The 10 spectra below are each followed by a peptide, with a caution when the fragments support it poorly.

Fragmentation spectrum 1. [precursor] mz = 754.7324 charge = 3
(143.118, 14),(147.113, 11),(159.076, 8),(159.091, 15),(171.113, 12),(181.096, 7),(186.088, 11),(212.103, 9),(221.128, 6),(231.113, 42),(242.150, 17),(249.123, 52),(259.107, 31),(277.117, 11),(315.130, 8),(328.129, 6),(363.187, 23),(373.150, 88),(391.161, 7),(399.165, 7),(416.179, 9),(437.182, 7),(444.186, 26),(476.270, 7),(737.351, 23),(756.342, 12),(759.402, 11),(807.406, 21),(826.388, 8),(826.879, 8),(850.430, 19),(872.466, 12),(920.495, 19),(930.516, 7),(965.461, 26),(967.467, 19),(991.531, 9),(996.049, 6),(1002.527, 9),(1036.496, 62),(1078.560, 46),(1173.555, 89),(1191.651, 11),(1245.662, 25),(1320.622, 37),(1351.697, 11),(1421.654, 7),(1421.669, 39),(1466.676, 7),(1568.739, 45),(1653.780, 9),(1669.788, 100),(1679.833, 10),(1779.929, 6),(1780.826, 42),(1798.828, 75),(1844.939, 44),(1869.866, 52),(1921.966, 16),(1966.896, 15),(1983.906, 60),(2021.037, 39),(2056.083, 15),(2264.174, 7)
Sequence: no peptide assigned

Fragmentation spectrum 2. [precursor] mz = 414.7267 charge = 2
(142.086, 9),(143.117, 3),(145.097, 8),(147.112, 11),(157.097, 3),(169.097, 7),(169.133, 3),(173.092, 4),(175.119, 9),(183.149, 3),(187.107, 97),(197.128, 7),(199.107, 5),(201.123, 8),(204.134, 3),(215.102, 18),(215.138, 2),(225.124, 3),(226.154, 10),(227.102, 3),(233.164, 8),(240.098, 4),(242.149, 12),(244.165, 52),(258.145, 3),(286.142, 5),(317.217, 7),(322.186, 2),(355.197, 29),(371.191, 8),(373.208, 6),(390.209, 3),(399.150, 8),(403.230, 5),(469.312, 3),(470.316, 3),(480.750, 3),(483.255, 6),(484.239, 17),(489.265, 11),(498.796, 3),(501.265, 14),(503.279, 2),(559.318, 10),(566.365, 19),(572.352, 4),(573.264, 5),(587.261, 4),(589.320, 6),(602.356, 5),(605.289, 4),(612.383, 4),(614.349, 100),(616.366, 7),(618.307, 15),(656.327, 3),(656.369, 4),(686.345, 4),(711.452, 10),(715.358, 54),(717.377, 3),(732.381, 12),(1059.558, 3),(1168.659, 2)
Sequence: DVLQEPK (fairly high)
Matched intensity: 55%
Peak annotations:
* 147.11 = y1
* 244.17 = y2
* 373.21 = y3
* 501.27 = y4
* 614.35 = y5
* 215.10 = b2
* 226.15 = y2-H2O
* 355.20 = y3-H2O
* 483.26 = y4-H2O
* 484.24 = y4-NH3
* 187.11 = a2
* 199.11 = int. EP-CO
* 227.10 = int. EP
* 242.15 = int. LQ
* 371.19 = int. LQE

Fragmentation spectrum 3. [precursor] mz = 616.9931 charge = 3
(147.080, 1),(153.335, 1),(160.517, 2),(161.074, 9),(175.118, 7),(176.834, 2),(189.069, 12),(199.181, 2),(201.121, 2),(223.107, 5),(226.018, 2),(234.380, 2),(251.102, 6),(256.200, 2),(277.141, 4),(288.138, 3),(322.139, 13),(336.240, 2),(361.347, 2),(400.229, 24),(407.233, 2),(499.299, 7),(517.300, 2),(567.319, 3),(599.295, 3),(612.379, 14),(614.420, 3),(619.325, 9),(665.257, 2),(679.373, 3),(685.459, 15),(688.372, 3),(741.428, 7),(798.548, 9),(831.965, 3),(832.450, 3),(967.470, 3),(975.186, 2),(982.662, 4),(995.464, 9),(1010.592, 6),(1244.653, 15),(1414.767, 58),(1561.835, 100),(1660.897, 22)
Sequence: GMVFGIPDGVLELVPQR with a sodium ion in place of a proton (+21.982 Da) (unlocalised) (fairly high)
Peak annotations:
* 175.12 = y1
* 400.23 = y3
* 499.30 = y4
* 612.38 = y5
* 741.43 = y6
* 1010.59 = y9
* 1244.65 = y11
* 679.37 = y12(2+)
* 1414.77 = y13
* 1561.84 = y14
* 1660.90 = y15
* 189.07 = b2
* 288.14 = b3
* 995.46 = b10
* 161.07 = a2
* 967.47 = a10

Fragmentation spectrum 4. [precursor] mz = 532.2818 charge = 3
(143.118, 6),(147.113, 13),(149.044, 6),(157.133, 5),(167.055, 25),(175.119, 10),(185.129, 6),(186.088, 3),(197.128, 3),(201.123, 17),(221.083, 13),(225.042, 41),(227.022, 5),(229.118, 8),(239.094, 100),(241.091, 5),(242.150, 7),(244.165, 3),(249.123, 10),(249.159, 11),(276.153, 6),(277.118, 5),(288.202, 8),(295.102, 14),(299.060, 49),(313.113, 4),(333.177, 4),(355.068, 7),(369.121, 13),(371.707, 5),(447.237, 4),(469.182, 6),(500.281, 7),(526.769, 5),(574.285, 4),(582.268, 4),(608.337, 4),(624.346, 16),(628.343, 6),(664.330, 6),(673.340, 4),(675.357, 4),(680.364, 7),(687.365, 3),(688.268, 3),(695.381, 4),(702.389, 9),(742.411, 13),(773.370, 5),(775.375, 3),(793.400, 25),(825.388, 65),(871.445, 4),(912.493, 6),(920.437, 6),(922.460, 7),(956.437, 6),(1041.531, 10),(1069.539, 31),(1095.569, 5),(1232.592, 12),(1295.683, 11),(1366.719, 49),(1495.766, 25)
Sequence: VEASISK(+42.01)ASSFLGEK (medium)
Peak annotations:
* 147.11 = y1
* 276.15 = y2
* 333.18 = y3
* 680.36 = y6
* 1095.57 = y10
* 1295.68 = y12
* 1366.72 = y13
* 1495.77 = y14
* 229.12 = b2
* 675.36 = y13-NH3(2+)
* 201.12 = a2
* 143.12 = imm. K(ac)

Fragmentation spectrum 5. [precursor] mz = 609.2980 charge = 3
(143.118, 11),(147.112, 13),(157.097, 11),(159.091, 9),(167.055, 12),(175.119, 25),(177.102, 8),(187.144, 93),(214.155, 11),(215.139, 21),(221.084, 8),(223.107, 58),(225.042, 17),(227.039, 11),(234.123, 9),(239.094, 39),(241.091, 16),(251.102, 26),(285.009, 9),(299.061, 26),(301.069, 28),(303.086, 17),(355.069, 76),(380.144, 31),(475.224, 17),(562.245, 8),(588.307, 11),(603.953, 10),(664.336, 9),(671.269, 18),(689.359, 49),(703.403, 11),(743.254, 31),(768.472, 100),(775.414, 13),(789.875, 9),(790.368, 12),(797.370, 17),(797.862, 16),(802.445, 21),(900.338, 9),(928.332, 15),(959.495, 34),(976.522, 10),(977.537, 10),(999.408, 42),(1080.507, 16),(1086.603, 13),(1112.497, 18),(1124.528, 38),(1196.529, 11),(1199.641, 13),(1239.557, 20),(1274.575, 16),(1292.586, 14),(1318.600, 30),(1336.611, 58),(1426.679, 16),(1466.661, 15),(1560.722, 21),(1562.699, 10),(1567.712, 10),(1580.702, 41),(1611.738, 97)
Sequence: not identified

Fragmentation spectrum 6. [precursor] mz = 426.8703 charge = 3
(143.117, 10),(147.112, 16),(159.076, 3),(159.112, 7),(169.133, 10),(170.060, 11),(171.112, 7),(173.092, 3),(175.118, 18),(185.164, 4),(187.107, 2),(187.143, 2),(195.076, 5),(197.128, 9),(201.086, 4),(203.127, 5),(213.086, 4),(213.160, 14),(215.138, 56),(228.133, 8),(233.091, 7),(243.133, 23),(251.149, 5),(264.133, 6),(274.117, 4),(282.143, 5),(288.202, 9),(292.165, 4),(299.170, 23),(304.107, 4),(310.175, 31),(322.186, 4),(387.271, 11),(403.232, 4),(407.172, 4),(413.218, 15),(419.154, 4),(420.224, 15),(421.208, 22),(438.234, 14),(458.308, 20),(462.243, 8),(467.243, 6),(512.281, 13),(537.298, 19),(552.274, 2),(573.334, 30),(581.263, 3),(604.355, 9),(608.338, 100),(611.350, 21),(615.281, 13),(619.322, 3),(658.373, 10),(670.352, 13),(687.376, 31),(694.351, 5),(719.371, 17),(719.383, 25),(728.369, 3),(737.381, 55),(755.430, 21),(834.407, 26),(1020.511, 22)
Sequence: EESVDDK(+14.02)WTR (low)
Peak annotations:
* 175.12 = y1
* 462.24 = y3
* 604.36 = y4
* 719.38 = y5
* 834.41 = y6
* 467.24 = y7(2+)
* 1020.51 = y8

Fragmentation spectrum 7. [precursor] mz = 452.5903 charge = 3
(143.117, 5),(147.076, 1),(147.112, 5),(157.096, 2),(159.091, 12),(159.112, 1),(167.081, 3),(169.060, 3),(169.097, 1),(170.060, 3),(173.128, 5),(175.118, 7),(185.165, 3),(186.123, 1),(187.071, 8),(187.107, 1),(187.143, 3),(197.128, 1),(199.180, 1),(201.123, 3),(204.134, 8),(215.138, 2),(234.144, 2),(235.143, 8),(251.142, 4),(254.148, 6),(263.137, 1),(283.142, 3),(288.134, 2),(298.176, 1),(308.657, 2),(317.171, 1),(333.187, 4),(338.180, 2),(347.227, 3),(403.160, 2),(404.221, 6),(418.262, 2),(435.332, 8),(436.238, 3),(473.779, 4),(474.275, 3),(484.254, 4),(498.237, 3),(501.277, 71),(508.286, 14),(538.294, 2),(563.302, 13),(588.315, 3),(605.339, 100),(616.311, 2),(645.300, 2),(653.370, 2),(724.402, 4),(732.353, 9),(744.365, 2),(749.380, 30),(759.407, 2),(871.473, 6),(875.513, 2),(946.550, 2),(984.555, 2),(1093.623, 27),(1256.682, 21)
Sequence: VYFAEK(+14.02)VTSLGK (low) or VYFAE(+14.02)KVTSLGK (very low)
Peak annotations, assuming the first:
* 147.11 = y1
* 204.13 = y2
* 159.11 = y3(2+)
* 875.51 = y8
* 946.55 = y9
* 473.78 = y9(2+)
* 1093.62 = y10
* 1256.68 = y11
* 263.14 = b2
* 186.12 = y2-H2O
* 187.11 = y2-NH3
* 235.14 = a2

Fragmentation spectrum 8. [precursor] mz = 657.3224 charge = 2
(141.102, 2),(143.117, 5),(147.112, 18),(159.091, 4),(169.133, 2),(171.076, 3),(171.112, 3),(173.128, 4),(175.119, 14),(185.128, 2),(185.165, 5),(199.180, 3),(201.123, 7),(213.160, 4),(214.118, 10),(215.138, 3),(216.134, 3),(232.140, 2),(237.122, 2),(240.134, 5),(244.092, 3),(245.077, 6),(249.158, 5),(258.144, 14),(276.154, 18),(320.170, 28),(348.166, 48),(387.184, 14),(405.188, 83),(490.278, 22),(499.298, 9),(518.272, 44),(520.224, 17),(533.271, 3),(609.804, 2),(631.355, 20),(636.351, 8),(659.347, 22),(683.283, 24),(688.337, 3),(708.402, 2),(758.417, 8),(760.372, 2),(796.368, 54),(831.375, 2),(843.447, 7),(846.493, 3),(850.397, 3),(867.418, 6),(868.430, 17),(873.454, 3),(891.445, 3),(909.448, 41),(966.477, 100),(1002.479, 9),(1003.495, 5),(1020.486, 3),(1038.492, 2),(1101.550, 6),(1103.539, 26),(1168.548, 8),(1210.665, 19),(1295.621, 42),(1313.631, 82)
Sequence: IN(-17.03)HGILYDEEK (medium)
Peak annotations:
* 147.11 = y1
* 276.15 = y2
* 520.22 = y4
* 683.28 = y5
* 796.37 = y6
* 966.48 = y8
* 1103.54 = y9
* 348.17 = b3
* 405.19 = b4
* 518.27 = b5
* 631.36 = b6
* 909.45 = b8
* 1038.49 = b9
* 258.14 = y2-H2O
* 387.18 = y3-H2O
* 1020.49 = b9-H2O
* 320.17 = a3
* 490.28 = a5
* 1313.63 = precursor
* 143.12 = int. GI-CO
* 171.11 = int. GI
* 245.08 = int. DE

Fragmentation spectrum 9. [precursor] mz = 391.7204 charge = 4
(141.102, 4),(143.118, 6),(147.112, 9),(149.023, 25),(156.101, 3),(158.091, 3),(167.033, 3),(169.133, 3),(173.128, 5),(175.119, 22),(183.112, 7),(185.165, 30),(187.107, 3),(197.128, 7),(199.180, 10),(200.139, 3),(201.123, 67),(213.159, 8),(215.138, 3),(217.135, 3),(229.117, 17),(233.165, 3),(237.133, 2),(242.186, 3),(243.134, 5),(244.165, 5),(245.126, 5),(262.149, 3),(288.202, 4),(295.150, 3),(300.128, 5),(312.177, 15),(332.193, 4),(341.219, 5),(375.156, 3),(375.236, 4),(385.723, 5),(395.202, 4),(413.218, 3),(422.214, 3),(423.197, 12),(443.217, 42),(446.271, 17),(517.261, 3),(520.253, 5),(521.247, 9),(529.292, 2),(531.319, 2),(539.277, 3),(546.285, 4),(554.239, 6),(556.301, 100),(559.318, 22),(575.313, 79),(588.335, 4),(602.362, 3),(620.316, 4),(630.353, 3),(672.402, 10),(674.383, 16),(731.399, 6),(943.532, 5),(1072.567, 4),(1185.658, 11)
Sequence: AAVHLEGK(+14.02)IEQAQR (very low) or AAVHLEGKIE(+14.02)QAQR (very low)
Peak annotations, assuming the first:
* 175.12 = y1
* 943.53 = y8
* 1072.57 = y9
* 1185.66 = y10
* 158.09 = y1-NH3

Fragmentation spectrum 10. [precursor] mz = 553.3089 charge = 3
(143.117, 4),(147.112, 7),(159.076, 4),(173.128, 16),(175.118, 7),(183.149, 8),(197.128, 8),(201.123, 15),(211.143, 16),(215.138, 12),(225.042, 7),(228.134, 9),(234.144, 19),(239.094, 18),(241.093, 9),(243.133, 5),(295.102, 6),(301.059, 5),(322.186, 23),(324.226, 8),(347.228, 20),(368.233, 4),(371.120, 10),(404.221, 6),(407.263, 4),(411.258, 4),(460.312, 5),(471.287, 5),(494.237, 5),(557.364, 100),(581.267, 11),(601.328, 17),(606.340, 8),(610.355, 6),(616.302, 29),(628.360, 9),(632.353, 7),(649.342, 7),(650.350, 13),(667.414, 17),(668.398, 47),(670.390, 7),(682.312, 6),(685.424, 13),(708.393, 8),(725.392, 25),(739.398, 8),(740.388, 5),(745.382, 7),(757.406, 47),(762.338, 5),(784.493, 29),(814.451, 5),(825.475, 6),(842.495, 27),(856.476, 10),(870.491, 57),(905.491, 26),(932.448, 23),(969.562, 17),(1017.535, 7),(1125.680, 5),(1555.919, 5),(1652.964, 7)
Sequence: unassigned

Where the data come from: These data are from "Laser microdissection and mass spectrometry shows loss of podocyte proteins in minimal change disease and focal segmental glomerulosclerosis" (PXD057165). Origin (species): Homo sapiens. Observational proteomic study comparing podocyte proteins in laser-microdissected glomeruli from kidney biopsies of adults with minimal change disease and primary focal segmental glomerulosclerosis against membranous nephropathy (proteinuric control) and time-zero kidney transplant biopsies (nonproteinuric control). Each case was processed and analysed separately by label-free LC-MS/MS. Enzymatic digestion was performed using trypsin. Data were collected on Q Exactive.